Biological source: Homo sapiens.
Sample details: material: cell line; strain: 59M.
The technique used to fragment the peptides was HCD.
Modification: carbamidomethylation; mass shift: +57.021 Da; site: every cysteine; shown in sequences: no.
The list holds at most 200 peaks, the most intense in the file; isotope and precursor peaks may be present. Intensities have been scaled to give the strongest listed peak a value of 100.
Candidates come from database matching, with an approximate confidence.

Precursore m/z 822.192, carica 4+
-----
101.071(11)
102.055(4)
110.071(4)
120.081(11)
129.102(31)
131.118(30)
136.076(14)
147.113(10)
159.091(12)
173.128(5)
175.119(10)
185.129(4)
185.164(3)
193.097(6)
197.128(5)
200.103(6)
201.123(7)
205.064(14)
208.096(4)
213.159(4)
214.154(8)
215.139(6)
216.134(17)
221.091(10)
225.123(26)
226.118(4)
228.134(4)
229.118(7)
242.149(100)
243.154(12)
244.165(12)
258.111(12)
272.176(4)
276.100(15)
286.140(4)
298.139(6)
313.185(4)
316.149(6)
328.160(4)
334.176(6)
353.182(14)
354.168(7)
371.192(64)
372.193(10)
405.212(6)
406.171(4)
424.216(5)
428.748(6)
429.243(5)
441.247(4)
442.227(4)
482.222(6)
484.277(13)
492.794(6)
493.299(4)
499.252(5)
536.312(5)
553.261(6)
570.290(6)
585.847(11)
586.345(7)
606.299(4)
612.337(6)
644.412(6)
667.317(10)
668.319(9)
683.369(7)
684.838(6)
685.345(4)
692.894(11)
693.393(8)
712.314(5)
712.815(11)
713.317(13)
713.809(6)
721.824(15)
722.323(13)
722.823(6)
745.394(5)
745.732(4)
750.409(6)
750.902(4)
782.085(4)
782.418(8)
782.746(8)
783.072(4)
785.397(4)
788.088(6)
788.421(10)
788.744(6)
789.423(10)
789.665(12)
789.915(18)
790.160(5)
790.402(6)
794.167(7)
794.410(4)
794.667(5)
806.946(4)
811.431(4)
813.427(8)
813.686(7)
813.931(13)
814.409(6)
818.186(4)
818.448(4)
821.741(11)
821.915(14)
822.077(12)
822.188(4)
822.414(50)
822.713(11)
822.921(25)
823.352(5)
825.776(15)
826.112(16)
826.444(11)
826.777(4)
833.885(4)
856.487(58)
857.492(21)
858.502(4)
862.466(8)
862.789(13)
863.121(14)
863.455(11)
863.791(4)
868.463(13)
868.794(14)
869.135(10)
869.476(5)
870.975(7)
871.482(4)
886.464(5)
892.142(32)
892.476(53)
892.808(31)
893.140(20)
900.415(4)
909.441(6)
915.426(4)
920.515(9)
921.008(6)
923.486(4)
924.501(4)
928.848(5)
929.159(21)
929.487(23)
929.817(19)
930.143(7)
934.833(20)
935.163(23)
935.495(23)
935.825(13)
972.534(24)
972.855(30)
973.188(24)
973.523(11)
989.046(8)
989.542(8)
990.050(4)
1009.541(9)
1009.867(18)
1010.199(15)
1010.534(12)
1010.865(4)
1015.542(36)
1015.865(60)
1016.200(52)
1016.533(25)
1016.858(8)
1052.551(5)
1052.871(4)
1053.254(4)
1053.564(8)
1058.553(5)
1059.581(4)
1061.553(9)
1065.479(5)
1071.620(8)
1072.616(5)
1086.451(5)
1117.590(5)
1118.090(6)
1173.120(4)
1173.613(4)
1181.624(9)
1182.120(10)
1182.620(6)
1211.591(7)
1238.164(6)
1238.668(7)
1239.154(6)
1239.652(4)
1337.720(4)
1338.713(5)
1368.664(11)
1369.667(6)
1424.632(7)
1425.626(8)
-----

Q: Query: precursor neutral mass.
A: The m/z less the proton mass (1.00728), all multiplied by 4, is 3284.739 Da.

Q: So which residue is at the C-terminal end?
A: Arginine, R.

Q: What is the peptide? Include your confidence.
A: IQELQAQIQEQHVQIDVDVSKPDLTAALR [near certain]

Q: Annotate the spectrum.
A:
175.119 → y_1
644.412 → y_6
856.487 → y_8
428.748 → y_8(2+)
492.794 → y_9(2+)
1071.620 → y_10
536.312 → y_10(2+)
585.847 → y_11(2+)
429.243 → y_12(3+)
692.894 → y_13(2+)
750.409 → y_14(2+)
806.946 → y_15(2+)
870.975 → y_16(2+)
920.515 → y_17(2+)
989.046 → y_18(2+)
1117.590 → y_20(2+)
745.394 → y_20(3+)
788.088 → y_21(3+)
1238.164 → y_22(2+)
825.776 → y_22(3+)
868.463 → y_23(3+)
1337.720 → y_24(2+)
892.142 → y_24(3+)
934.833 → y_25(3+)
972.534 → y_26(3+)
1015.542 → y_27(3+)
242.149 → b_2
371.192 → b_3
484.277 → b_4
612.337 → b_5
683.369 → b_6
811.431 → b_7
924.501 → b_8
1181.624 → b_10
1058.553 → b_18(2+)
862.466 → y_16-NH3(2+)
1173.120 → y_21-NH3(2+)
225.123 → b_2-NH3
353.182 → b_3-H2O
354.168 → b_3-NH3
794.410 → b_7-NH3
214.154 → a_2
822.188 → parent(4+)
185.129 → int. AL
197.128 → int. LT-H2O
200.103 → int. QA
201.123 → int. ID-CO
215.139 → int. LT
216.134 → int. SK
228.134 → int. VQ
229.118 → int. ID
258.111 → int. QE
313.185 → int. LQA
328.160 → int. QAQ
441.247 → int. LQAQ
442.227 → int. ELQA
499.252 → int. QELQ
101.071 → imm. Q
102.055 → imm. E
110.071 → imm. H
243.154 → b_2 iso1
372.193 → b_3 iso1
493.299 → y_9(2+) iso1
586.345 → y_11(2+) iso1
693.393 → y_13(2+) iso1
745.732 → y_20(3+) iso1
788.421 → y_21(3+) iso1
826.112 → y_22(3+) iso1
826.444 → y_22(3+) iso2
826.777 → y_22(3+) iso3
857.492 → y_8 iso1
858.502 → y_8 iso2
868.794 → y_23(3+) iso1
869.135 → y_23(3+) iso2
869.476 → y_23(3+) iso3
871.482 → y_16(2+) iso1
892.476 → y_24(3+) iso1
892.808 → y_24(3+) iso2
893.140 → y_24(3+) iso3
935.163 → y_25(3+) iso1
935.495 → y_25(3+) iso2
935.825 → y_25(3+) iso3
989.542 → y_18(2+) iso1
990.050 → y_18(2+) iso2
1072.616 → y_10 iso1
1118.090 → y_20(2+) iso1
1173.613 → y_21-NH3(2+) iso1
1182.620 → b_10 iso1
1238.668 → y_22(2+) iso1